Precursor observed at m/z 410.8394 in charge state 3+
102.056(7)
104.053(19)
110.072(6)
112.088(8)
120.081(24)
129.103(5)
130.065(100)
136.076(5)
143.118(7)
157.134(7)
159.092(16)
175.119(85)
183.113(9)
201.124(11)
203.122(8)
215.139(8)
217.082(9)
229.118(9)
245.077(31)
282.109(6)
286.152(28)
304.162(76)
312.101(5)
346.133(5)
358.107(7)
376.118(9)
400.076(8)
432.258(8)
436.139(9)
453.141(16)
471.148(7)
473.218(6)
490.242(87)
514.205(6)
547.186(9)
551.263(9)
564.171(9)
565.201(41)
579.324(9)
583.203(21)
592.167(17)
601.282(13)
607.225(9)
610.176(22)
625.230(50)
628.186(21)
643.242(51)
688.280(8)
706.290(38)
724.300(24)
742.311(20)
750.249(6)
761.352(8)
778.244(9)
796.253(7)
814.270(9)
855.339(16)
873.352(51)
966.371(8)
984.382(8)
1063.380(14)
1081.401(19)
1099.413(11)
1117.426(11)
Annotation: 175.119 is y1 +R, 304.162 is y2 +E, 490.242 is y3 +W, 643.242 is y4 +E[+23.9581], 742.311 is y5 +V, 873.352 is y6 +M, 1117.426 is y8 +DE, 229.118 is b2 +LD, 286.152 is y2-H2O, 473.218 is y3-NH3, 625.230 is y4-H2O, 724.300 is y5-H2O, 855.339 is y6-H2O, 984.382 is y7-H2O, 1099.413 is y8-H2O, 201.124 is a2, 217.082 is internal-DE-CO, 245.077 is internal-DE, 358.107 is internal-DEM-H2O, 376.118 is internal-DEM, 102.056 is immonium E, 104.053 is immonium M, 112.088 is immonium R-NH3, 159.092 is immonium W
First choice: LDEMVEWER plus an aluminium ion in place of three protons (+23.958 Da), site not determined
Posterior probability: 0.90
Species: Trypanosoma brucei

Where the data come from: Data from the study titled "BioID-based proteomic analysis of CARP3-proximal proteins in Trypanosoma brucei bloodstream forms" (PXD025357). Taxonomy: Trypanosoma brucei. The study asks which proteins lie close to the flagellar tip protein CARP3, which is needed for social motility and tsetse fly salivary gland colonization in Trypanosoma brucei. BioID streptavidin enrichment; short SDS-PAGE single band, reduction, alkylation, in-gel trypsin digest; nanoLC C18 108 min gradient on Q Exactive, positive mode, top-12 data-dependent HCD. Proteins were cut into peptides with trypsin. Spectra were acquired on Q Exactive. The software merged each recognised isotope cluster into one peak at charge 1.